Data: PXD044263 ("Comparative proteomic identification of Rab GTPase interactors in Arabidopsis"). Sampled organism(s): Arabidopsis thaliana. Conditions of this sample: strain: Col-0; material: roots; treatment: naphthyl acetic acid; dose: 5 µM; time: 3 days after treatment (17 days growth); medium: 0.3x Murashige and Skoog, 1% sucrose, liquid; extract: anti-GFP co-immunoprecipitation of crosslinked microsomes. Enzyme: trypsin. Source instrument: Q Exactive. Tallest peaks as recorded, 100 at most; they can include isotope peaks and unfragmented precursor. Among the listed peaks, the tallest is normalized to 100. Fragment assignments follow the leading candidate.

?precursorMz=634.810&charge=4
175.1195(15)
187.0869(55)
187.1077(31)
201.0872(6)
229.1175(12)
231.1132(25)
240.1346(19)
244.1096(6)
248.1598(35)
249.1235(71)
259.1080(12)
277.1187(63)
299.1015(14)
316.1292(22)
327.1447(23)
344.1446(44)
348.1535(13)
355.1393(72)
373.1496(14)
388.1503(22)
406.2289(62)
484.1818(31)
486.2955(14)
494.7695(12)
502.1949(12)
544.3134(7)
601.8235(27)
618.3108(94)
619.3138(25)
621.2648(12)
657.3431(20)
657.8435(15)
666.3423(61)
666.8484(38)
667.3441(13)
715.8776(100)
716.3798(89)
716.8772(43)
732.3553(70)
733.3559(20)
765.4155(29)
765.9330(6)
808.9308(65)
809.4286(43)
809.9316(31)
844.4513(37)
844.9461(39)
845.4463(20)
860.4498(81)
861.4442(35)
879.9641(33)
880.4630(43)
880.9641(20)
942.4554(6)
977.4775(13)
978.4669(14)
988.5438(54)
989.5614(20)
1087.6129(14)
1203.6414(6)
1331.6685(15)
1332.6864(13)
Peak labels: 248.1598 -> y2+, 406.2289 -> y4+, 618.3108 -> y6+, 732.3553 -> y7+, 860.4498 -> y8+, 988.5438 -> y9+, 494.7695 -> y9++, 1087.6129 -> y10+, 544.3134 -> y10++, 601.8235 -> y11++, 1331.6685 -> y12+, 666.3423 -> y12++, 715.8776 -> y13++, 765.4155 -> y14++, 808.9308 -> y15++, 844.4513 -> y16++, 879.9641 -> y17++, 373.1496 -> b3+, 502.1949 -> b4+, 657.3431 -> y12-H2O++, 355.1393 -> b3-H2O+, 484.1818 -> b4-H2O+, 187.1077 -> int. SV, 201.0872 -> int. EA, 229.1175 -> int. VE, 244.1096 -> int. GW, 249.1235 -> int. EF-CO, 259.1080 -> int. EF-H2O, 277.1187 -> int. EF, 316.1292 -> int. WE, 344.1446 -> int. VED, 348.1535 -> int. FEA, 619.3138 -> y6+ iso1, 657.8435 -> y12-H2O++ iso1, 666.8484 -> y12++ iso1, 667.3441 -> y12++ iso2, 716.3798 -> y13++ iso1, 716.8772 -> y13++ iso2, 733.3559 -> y7+ iso1, 809.4286 -> y15++ iso1, 809.9316 -> y15++ iso2, 844.9461 -> y16++ iso1, 845.4463 -> y16++ iso2, 880.4630 -> y17++ iso1, 880.9641 -> y17++ iso2
Call: EGWEFEAASVVEDVKKNPDSATK [confident, 99%]
Chemical formula: C111H170N28O40
Explained intensity: 84%